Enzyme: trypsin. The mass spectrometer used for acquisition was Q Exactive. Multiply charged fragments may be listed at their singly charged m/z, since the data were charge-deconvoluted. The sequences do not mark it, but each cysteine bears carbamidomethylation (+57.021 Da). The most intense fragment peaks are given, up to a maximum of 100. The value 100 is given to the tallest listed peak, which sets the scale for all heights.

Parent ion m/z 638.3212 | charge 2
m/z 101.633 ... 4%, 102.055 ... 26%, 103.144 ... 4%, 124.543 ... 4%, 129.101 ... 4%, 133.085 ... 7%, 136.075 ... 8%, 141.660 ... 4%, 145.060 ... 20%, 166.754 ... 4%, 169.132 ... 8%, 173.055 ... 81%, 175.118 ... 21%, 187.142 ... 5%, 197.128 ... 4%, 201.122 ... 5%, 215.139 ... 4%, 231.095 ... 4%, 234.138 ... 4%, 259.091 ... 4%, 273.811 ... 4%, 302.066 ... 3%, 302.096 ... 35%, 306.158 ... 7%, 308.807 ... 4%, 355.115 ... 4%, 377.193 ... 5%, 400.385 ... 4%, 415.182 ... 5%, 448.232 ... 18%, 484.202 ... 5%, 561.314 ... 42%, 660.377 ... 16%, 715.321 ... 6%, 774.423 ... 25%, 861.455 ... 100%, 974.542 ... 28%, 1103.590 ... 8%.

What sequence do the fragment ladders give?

Precursor at m/z 638.3212 and 2+, hence neutral mass 1274.628 Da.

Series: y; read from: C-terminus; start: water plus a proton (19.018):
y1 175.118: +156.100 = R
y2 306.158: +131.040 = M
y3 377.193: +71.035 = A
y4 448.232: +71.039 = A
y5 561.314: +113.082 = L/I
y6 660.377: +99.063 = V
y7 774.423: +114.046 = N
y8 861.455: +87.032 = S
y9 974.542: +113.087 = L/I
y10 1103.590: +129.048 = E
Last y -> MH+ (whole peptide): 172.05 = a mass that would fit D + G

b ions: N-terminus first, starting mass one proton (1.007):
b ion 173.055: +172.048 = a mass that would fit D + G
b ion 302.096: +129.041 = E
b ion 415.182: +113.086 = L/I
b ion 715.321: +300.139 = a mass that would fit H + Y, or N + W

What the steps support is <gap 172.048>ELSNVLAAMR; they leave the rest open. L stands for leucine or isoleucine, which have the same mass.

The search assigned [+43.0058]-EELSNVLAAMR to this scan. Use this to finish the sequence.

172.048: [+43.0058]-E, 172.048 by calculation
Whole peptide: calculated 1274.629 Da, measured 1274.628.

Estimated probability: 90%
Peak labels: 102.055 (imm(E)) | 145.060 (a_1) | 173.055 (b_1) | 175.118 (y_1) | 201.122 (internal-LS) | 302.096 (b_2) | 306.158 (y_2) | 377.193 (y_3) | 415.182 (b_3) | 448.232 (y_4) | 484.202 (b_4-H2O) | 561.314 (y_5) | 660.377 (y_6) | 715.321 (b_6) | 774.423 (y_7) | 861.455 (y_8) | 974.542 (y_9) | 1103.590 (y_10)